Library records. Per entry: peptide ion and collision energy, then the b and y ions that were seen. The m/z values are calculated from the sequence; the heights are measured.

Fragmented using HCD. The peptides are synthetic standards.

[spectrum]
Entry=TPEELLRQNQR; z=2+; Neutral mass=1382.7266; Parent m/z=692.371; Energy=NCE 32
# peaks
(175.119, 689) <y1>
(199.108, 340) <b2>
(303.178, 130) <y2>
(328.150, 180) <b3>
(417.220, 160) <y3>
(457.193, 300) <b4>
(464.278, 579) <y7++>
(528.799, 999) <y8++>
(545.279, 450) <y4>
(570.277, 160) <b5>
(593.320, 180) <y9++>
(605.315, 50) <b10++>
(641.847, 480) <y10++>
(683.361, 889) <b6>
(701.380, 70) <y5>
(839.462, 170) <b7>
(967.521, 100) <b8>
(1081.564, 130) <b9>
(1209.622, 320) <b10>

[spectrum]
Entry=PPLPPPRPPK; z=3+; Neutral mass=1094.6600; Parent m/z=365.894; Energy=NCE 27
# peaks
(147.113, 20) <y1>
(195.113, 50) <b2>
(244.166, 10) <y2>
(297.690, 10) <y5++>
(308.197, 120) <b3>
(341.218, 40) <y3>
(346.216, 230) <y6++>
(378.232, 100) <b7++>
(394.742, 999) <y7++>
(405.250, 160) <b4>
(426.758, 130) <b8++>
(451.285, 20) <y8++>
(497.319, 20) <y4>
(499.811, 20) <y9++>
(594.372, 240) <y5>
(691.425, 200) <y6>
(788.478, 210) <y7>

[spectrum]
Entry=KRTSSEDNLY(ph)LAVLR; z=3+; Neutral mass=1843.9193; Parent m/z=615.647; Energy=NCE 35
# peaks
(175.119, 280) <y1>
(285.203, 20) <b2>
(288.203, 190) <y2>
(345.182, 40) <b6++>
(386.251, 10) <b3>
(387.271, 230) <y3>
(402.696, 130) <b7++>
(458.309, 659) <y4>
(459.717, 160) <b8++>
(464.257, 90) <y7++>
(473.283, 10) <b4>
(516.259, 90) <b9++>
(560.315, 10) <b5>
(571.393, 889) <y5>
(637.774, 70) <b10++>
(689.358, 130) <b6>
(694.316, 10) <b11++>
(804.385, 300) <b7>
(814.422, 999) <y6>
(918.428, 340) <b8>
(927.506, 170) <y7>
(1031.512, 50) <b9>
(1041.549, 50) <y8>
(1274.541, 10) <b10>

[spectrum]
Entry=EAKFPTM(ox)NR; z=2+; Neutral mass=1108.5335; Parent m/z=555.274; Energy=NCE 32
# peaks
(175.119, 40) <y1>
(289.162, 20) <y2>
(317.652, 40) <y5++>
(329.182, 50) <b3>
(391.187, 30) <y6++>
(436.197, 10) <y3>
(455.234, 70) <y7++>
(476.250, 210) <b4>
(490.753, 20) <y8++>
(537.245, 40) <y4>
(634.298, 999) <y5>
(781.366, 340) <y6>
(909.461, 40) <y7>

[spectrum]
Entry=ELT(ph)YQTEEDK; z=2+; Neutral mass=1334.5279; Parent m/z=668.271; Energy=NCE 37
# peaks
(147.113, 340) <y1>
(243.134, 110) <b2>
(262.140, 649) <y2>
(375.169, 190) <y6++>
(391.182, 360) <y3>
(424.148, 50) <b3>
(520.225, 290) <y4>
(621.273, 999) <y5>
(749.331, 470) <y6>
(912.395, 480) <y7>

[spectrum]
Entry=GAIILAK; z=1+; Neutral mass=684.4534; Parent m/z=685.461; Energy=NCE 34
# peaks
(147.113, 120) <y1>
(218.150, 240) <y2>
(242.150, 999) <b3>
(331.234, 400) <y3>
(355.234, 879) <b4>
(444.318, 210) <y4>
(468.318, 180) <b5>
(539.355, 70) <b6>
(557.402, 40) <y5>

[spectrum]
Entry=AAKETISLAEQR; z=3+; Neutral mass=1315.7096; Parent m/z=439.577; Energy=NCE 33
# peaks
(143.081, 20) <b2>
(175.119, 130) <y1>
(252.132, 40) <y4++>
(271.176, 50) <b3>
(303.178, 350) <y2>
(351.195, 10) <b7++>
(400.219, 40) <b4>
(432.220, 330) <y3>
(501.267, 200) <b5>
(503.257, 999) <y4>
(614.351, 60) <b6>
(616.341, 280) <y5>
(701.383, 100) <b7>
(703.373, 390) <y6>
(814.467, 10) <b8>

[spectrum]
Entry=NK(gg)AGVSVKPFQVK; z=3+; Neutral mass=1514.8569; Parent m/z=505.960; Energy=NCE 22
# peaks
(147.113, 30) <y1>
(309.684, 30) <y5++>
(357.188, 200) <b2>
(373.732, 30) <y6++>
(374.240, 10) <y3>
(428.225, 50) <b3>
(466.782, 40) <y8++>
(516.316, 20) <y9++>
(544.827, 230) <y10++>
(580.345, 999) <y11++>
(584.315, 20) <b5>
(618.361, 200) <y5>
(635.849, 30) <b11++>
(671.347, 30) <b6>
(685.383, 50) <b12++>
(701.414, 220) <y12++>
(746.456, 30) <y6>
(770.416, 80) <b7>

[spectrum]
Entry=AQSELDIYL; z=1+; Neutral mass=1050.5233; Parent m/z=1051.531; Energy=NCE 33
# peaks
(200.103, 999) <b2>
(287.135, 380) <b3>
(295.165, 170) <y2>
(416.178, 280) <b4>
(529.262, 150) <b5>
(644.289, 490) <b6>
(757.373, 70) <b7>